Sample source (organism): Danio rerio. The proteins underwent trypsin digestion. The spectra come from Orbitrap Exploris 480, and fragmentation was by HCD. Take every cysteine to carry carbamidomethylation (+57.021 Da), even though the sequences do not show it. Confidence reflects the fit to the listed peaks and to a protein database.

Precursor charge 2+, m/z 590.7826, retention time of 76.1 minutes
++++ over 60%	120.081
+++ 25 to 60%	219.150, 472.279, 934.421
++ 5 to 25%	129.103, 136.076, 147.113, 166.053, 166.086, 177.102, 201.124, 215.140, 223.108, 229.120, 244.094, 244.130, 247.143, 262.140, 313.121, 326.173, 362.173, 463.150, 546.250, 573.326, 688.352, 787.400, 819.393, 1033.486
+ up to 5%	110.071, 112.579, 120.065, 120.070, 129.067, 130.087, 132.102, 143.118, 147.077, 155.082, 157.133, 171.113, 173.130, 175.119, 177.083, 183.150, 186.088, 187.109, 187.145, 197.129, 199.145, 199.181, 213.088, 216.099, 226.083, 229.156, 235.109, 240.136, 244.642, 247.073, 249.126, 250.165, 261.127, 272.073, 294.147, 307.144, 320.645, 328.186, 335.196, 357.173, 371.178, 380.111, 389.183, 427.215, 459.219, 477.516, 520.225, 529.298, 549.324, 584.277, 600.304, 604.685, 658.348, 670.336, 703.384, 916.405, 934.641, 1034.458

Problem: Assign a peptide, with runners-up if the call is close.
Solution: FVDMDTPLDK
Match confidence: 99%
Close rivals: none in contention

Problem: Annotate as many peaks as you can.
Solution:
  120.081 F immonium
  129.103 y1-H2O
  130.087 y1-NH3
  147.113 y1
  201.124 internal LD-CO
  219.150 a2
  229.120 internal LD
  244.130 y2-H2O
  247.073 internal DM
  247.143 b2
  262.140 y2
  326.173 internal PLD
  362.173 b3
  463.150 internal DMDT
  472.279 y4
  573.326 y5
  670.336 y6-H2O
  688.352 y6
  819.393 y7
  916.405 y8-H2O
  934.421 y8
  1033.486 y9
  1034.458 b9

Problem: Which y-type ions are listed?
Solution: y1, y2, y4, y5, y6, y7, y8 and y9.

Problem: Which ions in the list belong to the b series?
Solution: b2, b3 and b9.